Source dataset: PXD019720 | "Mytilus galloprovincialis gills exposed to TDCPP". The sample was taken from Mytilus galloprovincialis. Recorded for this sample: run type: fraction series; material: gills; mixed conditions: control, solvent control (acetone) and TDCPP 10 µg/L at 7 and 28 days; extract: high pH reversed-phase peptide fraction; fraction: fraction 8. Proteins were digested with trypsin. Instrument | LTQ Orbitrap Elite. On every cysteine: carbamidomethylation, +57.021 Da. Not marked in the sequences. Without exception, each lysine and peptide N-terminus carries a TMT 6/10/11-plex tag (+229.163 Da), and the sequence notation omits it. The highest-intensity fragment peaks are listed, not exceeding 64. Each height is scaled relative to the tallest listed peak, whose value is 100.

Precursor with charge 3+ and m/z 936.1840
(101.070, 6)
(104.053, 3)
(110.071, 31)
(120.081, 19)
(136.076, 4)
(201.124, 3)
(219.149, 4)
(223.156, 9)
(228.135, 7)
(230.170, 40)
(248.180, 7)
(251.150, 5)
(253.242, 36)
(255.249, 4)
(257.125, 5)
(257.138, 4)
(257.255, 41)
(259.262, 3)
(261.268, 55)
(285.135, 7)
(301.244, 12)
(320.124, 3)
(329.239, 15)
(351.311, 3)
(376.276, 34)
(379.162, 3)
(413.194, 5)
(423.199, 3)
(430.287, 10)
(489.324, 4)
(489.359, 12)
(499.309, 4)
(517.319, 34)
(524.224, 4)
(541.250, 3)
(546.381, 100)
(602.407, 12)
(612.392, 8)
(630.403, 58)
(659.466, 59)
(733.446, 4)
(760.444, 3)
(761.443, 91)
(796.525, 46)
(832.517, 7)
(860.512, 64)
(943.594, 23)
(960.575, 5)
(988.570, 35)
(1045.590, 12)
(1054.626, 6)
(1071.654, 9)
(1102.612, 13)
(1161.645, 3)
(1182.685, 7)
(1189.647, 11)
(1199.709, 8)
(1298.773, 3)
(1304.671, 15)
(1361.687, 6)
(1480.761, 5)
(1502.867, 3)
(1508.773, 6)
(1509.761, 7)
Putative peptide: VTSIMVQGGSN(deam)GFVQQFHIGIK, very strong
Modified residues: deamidation on N11; Elemental formula: C121[13C]8H206N30[15N]2O35S; Mass error: +1.7 ppm; Backbone bonds with an ion: 21 of 21; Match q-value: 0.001; Species: Mytilus galloprovincialis; Measured neutral mass: 2805.530 Da
Marked peaks: 101.070 (Imm-Q) | 104.053 (Imm-M) | 110.071 (Imm-H) | 120.081 (Imm-F) | 201.124 (internal-SI) | 223.156 (internal-HI-CO) | 228.135 (internal-VQ) | 230.170 (whole tag) | 251.150 (internal-HI) | 257.125 (internal-QQ) | 257.138 (internal-FH-CO) | 285.135 (internal-FH) | 301.244 (a1) | 320.124 (internal-N(deam)GF) | 329.239 (b1) | 376.276 (y1) | 413.194 (internal-QFH) | 430.287 (b2) | 489.324 (a3) | 489.359 (y2) | 499.309 (b3-H2O) | 517.319 (b3) | 541.250 (internal-QQFH) | 546.381 (y3) | 602.407 (a4) | 612.392 (b4-H2O) | 630.403 (b4) | 659.466 (y4) | 733.446 (a5) | 761.443 (b5) | 796.525 (y5) | 832.517 (a6) | 860.512 (b6) | 943.594 (y6) | 960.575 (a7) | 988.570 (b7) | 1045.590 (b8) | 1054.626 (y7-NH3) | 1071.654 (y7) | 1102.612 (b9) | 1161.645 (a10) | 1182.685 (y8-NH3) | 1189.647 (b10) | 1199.709 (y8) | 1298.773 (y9) | 1304.671 (b11) | 1361.687 (b12) | 1480.761 (a13) | 1502.867 (y11) | 1508.773 (b13)